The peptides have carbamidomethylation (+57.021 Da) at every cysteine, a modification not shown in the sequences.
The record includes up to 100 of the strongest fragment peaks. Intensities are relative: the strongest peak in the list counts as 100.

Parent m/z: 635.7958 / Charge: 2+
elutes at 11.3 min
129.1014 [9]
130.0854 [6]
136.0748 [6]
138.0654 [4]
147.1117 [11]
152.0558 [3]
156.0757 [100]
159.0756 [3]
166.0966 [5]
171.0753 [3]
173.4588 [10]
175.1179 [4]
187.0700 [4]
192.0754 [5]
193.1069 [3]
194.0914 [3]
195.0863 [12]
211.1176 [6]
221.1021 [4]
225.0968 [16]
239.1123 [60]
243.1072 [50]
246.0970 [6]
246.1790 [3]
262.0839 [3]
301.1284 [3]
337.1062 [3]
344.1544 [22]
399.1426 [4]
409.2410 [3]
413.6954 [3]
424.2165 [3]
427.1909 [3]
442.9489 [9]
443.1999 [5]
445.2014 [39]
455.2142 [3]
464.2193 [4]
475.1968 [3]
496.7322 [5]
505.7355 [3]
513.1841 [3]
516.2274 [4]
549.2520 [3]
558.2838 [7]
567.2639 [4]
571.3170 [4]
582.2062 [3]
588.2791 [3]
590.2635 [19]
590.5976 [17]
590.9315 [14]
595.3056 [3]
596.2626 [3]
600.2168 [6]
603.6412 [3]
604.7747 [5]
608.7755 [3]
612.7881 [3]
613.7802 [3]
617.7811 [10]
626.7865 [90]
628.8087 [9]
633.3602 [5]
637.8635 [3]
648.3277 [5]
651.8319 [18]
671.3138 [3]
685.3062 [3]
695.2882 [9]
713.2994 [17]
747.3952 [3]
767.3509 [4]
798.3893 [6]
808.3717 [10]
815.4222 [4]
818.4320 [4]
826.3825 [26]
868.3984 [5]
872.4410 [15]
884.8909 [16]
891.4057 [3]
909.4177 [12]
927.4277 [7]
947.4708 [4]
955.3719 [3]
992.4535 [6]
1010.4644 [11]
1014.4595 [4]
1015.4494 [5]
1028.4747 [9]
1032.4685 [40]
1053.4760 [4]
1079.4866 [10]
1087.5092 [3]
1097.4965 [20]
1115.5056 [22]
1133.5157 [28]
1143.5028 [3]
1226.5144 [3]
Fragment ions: y1 = 156.08, y2 = 243.11, y3 = 344.15, y4 = 445.20, y5 = 558.28, y8 = 815.42, y9 = 872.44, y10 = 1032.47, y11 = 1133.52, y11^2 = 567.26, b2 = 239.11, b3 = 399.14, b5 = 513.18, b6 = 600.22, b7 = 713.30, b8 = 826.38, b8^2 = 413.70, b9 = 927.43, b9^2 = 464.22, b10 = 1028.47, b11 = 1115.51, y1-H2O = 138.07, y2-H2O = 225.10, y4-H2O = 427.19, y10-H2O = 1014.46, b2-H2O = 221.10, b6-H2O = 582.21, b7-H2O = 695.29, b8-H2O = 808.37, b9-H2O = 909.42, b9-H2O^2 = 455.21, b10-H2O = 1010.46, b10-H2O^2 = 505.74, b11-H2O = 1097.50, b11-H2O^2 = 549.25, a2 = 211.12, a7 = 685.31, a8 = 798.39, a11 = 1087.51, precursor-H2O^2 = 626.79, internal-TC = 262.08
Best hit: HTCGGSLITTSH
Assignment confidence: very strong
Calculated mass: 1269.5772 Da
Error: -0.1 ppm
Bonds covered: 11 of 11
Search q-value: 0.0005
Measured neutral mass: 1269.577 Da

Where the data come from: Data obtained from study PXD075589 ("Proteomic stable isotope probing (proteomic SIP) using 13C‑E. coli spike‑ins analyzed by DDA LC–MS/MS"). Sample conditions: organism: mouse gut microbiome with Escherichia coli spike-in; material: feces peptides spiked with E. coli peptides; treatment: 13C-labeled E. coli peptide spike-in; dose: 50 atom% 13C. Peptides were produced with trypsin as the protease. Setup: Orbitrap Fusion, HCD.